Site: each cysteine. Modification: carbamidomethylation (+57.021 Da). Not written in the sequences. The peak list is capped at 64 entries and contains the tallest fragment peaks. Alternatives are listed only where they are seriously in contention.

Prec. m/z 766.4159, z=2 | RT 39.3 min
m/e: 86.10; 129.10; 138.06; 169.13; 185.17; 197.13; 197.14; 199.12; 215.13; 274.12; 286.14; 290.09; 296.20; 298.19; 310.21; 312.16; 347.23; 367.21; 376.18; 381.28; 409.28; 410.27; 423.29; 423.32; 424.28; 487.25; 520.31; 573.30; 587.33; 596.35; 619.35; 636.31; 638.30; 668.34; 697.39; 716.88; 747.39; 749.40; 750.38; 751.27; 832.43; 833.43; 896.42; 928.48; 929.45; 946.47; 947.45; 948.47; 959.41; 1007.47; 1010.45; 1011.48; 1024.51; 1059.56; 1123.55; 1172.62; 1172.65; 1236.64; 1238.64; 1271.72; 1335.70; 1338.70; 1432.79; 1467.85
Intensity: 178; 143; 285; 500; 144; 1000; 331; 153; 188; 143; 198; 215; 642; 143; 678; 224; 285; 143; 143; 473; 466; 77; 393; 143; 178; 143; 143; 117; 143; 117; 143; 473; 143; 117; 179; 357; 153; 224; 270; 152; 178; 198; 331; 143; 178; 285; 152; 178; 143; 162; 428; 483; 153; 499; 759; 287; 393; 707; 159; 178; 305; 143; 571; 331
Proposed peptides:
#1 VPVLLNM[Oxidation]ICESLK: 99%
Elemental formula: C67H118N16O20S2; Monoisotopic mass: 1530.8150 Da; Precursor mass error: +1.5 ppm; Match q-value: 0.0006; Measured neutral mass: 1530.817 Da; Order not fixed by the main ion series: C9-E10, S11-K13
Ions assigned: y3 (347.23); y5 (636.31); y6 (749.40); y7 (896.42); y8 (1010.45); y9 (1123.55); y10 (1236.64); y11 (1335.70); y12++ (716.88); b2 (197.13); b3 (296.20); b4 (409.28); y1-H2O (129.10); y7-CH4SO (832.43); y8-CH4SO (946.47); a2 (169.13); a4 (381.28); int. PVL (310.21)

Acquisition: The sample analysed here came from Schistosoma haematobium. Adult/egg ES from 72 h serum-free Basch culture, tegument by freeze/thaw/vortex, SEA by urea/SDS lysis; OFFGEL fractionation (24 fractions) or in-solution trypsin digest; C18 nanoLC, TripleTOF 5600 DDA (IDA, top 20). Sample conditions: run type: fraction series; strain: Egyptian strain; extract: OFFGEL fraction, trypsin digest; fraction: 10. The protease here was trypsin. Spectra were acquired on TripleTOF 5600.